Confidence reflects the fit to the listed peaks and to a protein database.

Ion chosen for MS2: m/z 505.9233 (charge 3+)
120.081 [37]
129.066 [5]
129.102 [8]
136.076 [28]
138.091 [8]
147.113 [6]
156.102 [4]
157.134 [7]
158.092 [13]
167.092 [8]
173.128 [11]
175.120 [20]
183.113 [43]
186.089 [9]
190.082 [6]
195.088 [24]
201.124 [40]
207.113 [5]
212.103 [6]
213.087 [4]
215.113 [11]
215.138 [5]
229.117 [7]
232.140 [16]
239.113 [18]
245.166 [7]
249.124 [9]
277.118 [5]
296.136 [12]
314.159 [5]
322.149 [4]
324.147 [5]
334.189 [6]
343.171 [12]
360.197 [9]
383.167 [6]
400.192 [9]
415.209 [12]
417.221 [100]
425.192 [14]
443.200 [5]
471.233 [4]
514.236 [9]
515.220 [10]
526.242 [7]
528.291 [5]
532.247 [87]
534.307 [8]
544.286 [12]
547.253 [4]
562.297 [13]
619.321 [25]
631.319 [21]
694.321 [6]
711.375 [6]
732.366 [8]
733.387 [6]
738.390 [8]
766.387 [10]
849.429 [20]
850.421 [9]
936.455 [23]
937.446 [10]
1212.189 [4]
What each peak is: y1 175.120, y2 232.140, y3 360.197, y4 417.221, y5 532.247, y6 631.319, y7 732.366, y9 936.455, b2 229.117, y1-17 158.092, y2-17 215.113, y3-17 343.171, y4-17 400.192, y5-18 514.236, y5-17 515.220, b5-18 562.297, b6-18 619.321, b7-18 766.387, a2 201.124, internal HG-28 167.092, internal GQ 186.089, internal HG 195.088, internal LT 215.138, internal TH 239.113, internal FT 249.124, internal THG 296.136, F immonium 120.081
Candidate: EVLTHGFTVDGQGR
Match probability: 99%
Precursor mass error: +0.2 ppm | Matched intensity: 64% | Backbone bonds with an ion: 9 of 13 | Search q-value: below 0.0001 | Observed mass: 1514.748 Da

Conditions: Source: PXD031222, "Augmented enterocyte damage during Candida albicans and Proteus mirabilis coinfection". Species in the dataset: Candida albicans and Proteus mirabilis HI4320. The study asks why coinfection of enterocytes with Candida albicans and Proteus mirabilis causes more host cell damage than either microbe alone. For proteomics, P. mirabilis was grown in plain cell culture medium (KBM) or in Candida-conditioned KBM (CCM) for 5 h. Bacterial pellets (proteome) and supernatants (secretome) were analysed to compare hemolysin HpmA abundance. The sample: strain: HI4320; medium: KBM cell culture medium; treatment: none (unconditioned medium); time: 5 h. Proteins were subjected to digestion with trypsin. Spectra from Q Exactive HF.